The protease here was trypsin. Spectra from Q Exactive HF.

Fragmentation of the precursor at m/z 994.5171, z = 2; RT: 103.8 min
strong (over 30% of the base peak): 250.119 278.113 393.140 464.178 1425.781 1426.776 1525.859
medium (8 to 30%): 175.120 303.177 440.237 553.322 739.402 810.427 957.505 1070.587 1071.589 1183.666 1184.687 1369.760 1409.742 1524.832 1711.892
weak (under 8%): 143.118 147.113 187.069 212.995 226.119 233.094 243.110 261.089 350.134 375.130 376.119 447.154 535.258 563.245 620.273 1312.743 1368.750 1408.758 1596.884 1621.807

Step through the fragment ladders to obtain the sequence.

The uncharged mass of the precursor at m/z 994.5171 (2+) is 1987.020 Da.

The y ions, taken from the C-terminus, build up from water plus a proton (19.018):
y1 175.120: +156.102 = R
y2 303.177: +128.057 = Q
y3 440.237: +137.060 = H
y4 553.322: +113.085 = L/I
y5 739.402: +186.080 = W
y6 810.427: +71.025 = A
y7 957.505: +147.078 = F
y8 1070.587: +113.082 = L/I
y9 1183.666: +113.079 = L/I
y11 1368.750: +185.084 = perhaps A + N, or G + Q (order unknown)
y12 1425.781: +57.031 = G
y13 1524.832: +99.051 = V
From the final y ion to the whole peptide (MH+): 463.19 = a stretch of undetermined residues

Starting from a proton (1.007), the b series reads from the N-terminus:
b2 278.113: +277.106 = perhaps N + Y (order unknown)
b3 393.140: +115.027 = D
b4 464.178: +71.038 = A
b5 563.245: +99.067 = V
b6 620.273: +57.028 = G

Putting the steps together: {277.106}DAVG{185.084}LLFAWLHQR. This is not a full sequence. Leu and Ile weigh the same, so both are written L.

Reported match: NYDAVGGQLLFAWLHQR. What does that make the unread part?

Gap 277.106 -> NY (277.106)
Gap 185.084 -> GQ (185.080)
The whole peptide comes to 1987.006 Da, against 1987.020 measured.

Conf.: strong, 90%
Labelled peaks: 175.120 = y(1), 243.110 = internal GGQ, 250.119 = a(2), 261.089 = b(2)-NH3, 278.113 = b(2), 303.177 = y(2), 350.134 = internal YDA, 375.130 = b(3)-H2O, 376.119 = b(3)-NH3, 393.140 = b(3), 440.237 = y(3), 447.154 = b(4)-NH3, 464.178 = b(4), 553.322 = y(4), 563.245 = b(5), 620.273 = b(6), 739.402 = y(5), 810.427 = y(6), 957.505 = y(7), 1070.587 = y(8), 1183.666 = y(9), 1368.750 = y(11), 1408.758 = y(12)-NH3, 1425.781 = y(12), 1524.832 = y(13)